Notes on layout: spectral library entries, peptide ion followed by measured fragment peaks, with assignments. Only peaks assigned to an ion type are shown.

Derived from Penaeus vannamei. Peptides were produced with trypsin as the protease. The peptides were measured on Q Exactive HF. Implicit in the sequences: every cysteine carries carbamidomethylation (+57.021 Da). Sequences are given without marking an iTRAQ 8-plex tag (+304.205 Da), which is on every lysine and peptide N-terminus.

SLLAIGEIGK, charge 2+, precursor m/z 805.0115
-----
242.149 : 303 <int. AIG>
355.234 : 223 <int. LAIG>
392.241 : 646 <b1>
451.314 : 963 <y1>
477.329 : 240 <a2>
487.317 : 269 <b2-H2O>
505.326 : 575 <b2>
508.338 : 506 <y2>
590.415 : 174 <a3>
618.410 : 790 <b3>
621.423 : 272 <y3>
689.447 : 999 <b4>
802.532 : 385 <b5>
807.484 : 521 <y5>
920.568 : 266 <y6>
988.599 : 344 <b7>
991.609 : 385 <y7>
1104.694 : 152 <y8>
-----
Reliability: very high